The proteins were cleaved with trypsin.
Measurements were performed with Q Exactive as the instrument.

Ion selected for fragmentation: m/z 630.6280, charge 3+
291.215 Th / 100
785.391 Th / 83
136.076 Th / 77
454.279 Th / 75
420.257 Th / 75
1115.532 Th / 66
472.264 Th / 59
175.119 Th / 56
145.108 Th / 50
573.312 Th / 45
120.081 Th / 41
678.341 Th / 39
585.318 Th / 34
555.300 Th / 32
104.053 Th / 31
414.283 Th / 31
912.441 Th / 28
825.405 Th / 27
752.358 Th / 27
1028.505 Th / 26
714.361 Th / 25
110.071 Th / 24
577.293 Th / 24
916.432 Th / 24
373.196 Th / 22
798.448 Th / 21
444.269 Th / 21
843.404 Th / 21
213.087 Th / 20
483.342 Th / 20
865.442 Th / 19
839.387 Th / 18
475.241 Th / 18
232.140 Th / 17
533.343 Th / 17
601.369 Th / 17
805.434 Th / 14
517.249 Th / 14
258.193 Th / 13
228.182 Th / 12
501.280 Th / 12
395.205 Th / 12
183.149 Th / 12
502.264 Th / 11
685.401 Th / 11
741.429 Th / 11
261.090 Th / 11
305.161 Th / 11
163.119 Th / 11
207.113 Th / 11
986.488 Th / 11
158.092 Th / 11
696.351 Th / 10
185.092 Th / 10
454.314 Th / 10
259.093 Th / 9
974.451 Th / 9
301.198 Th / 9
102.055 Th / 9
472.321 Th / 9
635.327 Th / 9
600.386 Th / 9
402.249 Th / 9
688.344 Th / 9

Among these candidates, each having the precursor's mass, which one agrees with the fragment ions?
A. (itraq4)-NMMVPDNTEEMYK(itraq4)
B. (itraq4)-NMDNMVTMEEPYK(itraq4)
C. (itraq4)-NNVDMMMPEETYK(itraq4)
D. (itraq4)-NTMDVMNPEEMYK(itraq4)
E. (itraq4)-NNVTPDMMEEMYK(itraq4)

Answer: E

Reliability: 0.99
Ion assignments: {"immonium E": 102.055, "immonium M": 104.053, "immonium Y": 136.076, "cleaved tag": 145.108, "int. PD-CO": 185.092, "int. PD": 213.087, "int. EE": 259.093, "int. ME": 261.090, "y1": 291.215, "b2": 373.196, "a3": 444.269, "y2": 454.279, "b3": 472.264, "b4-H2O": 555.300, "b4": 573.312, "y3": 585.318, "y4-H2O": 696.351, "y4": 714.361, "b6": 785.391, "y5": 843.404, "b7": 916.432, "y6": 974.451}